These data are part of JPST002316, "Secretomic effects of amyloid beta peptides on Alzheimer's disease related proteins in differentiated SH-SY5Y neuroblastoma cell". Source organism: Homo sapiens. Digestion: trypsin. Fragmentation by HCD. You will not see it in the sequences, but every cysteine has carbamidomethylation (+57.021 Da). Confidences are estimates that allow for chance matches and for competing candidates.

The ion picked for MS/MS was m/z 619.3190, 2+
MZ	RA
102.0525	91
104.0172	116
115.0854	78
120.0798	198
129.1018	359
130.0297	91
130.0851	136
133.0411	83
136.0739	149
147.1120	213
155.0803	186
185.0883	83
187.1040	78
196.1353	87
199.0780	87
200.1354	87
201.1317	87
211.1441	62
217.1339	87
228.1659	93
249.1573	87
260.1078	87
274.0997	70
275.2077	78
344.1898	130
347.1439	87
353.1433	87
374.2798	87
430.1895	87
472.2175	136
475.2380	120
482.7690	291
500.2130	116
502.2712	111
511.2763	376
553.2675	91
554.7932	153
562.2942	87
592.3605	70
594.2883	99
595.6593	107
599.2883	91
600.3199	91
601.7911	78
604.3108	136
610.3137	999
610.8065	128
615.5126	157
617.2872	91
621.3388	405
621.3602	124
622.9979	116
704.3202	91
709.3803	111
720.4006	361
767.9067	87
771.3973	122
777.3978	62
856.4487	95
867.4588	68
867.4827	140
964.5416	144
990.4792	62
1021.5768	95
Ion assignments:
mz,ion
147.1120,y1
275.2077,y2
374.2798,y3
621.3388,y5
720.4006,y6
867.4827,y7
964.5416,y8
482.7690,y8 2+
511.2763,y9 2+
554.7932,y10 2+
274.0997,b3
617.2872,b6
704.3202,b7
129.1018,y1-H2O
130.0851,y1-NH3
604.3108,y5-NH3
502.2712,y9-H2O 2+
353.1433,b4-H2O
500.2130,b5-H2O
599.2883,b6-H2O
610.3137,precursor-H2O 2+
610.8065,precursor-NH3 2+
155.0803,internal GP
260.1078,internal CV
120.0798,imm. F
133.0411,imm. C(cam)
Candidates, best first:
  ESGPFVSCVKK	0.99
PTMs: only the fixed ones | Monoisotopic mass: 1236.6173 Da | Precursor error: +5.0 ppm | Bond coverage: 10 of 10 | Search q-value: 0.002 | Taxon: Bos taurus | Neutral mass: 1236.623 Da | Specificity: one end was not made by the enzyme | Stretches of unproven order: none